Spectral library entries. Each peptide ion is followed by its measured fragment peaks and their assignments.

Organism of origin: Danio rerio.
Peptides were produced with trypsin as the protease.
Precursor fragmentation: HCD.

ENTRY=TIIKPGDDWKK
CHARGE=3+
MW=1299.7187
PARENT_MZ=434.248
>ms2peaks
136.076|0.049
142.123|0.077
143.118|0.068
145.043|0.062
147.113|0.139 [y1+]
158.093|0.044
159.092|0.078 [immonium W]
169.134|0.063
175.120|0.270
177.015|0.067
183.113|0.045
187.087|0.053
187.145|1.000 [a2+]
193.047|0.148
197.129|0.039 [b2-H2O+]
199.181|0.043
201.124|0.107
202.624|0.053
215.140|0.101 [b2+]
216.622|0.043
221.042|0.069
227.227|0.043
242.187|0.096
243.060|0.040
244.167|0.041
270.110|0.047 [PGD internal]
281.143|0.055
283.141|0.042
290.147|0.044
303.178|0.250
308.089|0.157
320.196|0.101
385.136|0.098 [PGDD internal]
406.195|0.123
421.187|0.083
423.213|0.168 [y7++]
426.231|0.049
461.288|0.080 [y3+]
487.260|0.105 [y8++]
519.279|0.091
532.252|0.244
543.221|0.074
550.231|0.119
562.263|0.090
563.267|0.090
571.216|0.075 [PGDDW internal]
630.309|0.050
633.301|0.074
634.304|0.086
639.387|0.055
648.322|0.119
649.299|0.048
653.310|0.060
699.311|0.143 [PGDDWK internal]
717.320|0.046
718.328|0.049
720.337|0.042
721.338|0.045
748.363|0.063 [y6+]
797.318|0.073
827.407|0.083 [y7-H2O+]
845.417|0.792 [y7+]
850.383|0.045
973.509|0.039 [y8+]
Confidence in the match: almost certain, 99%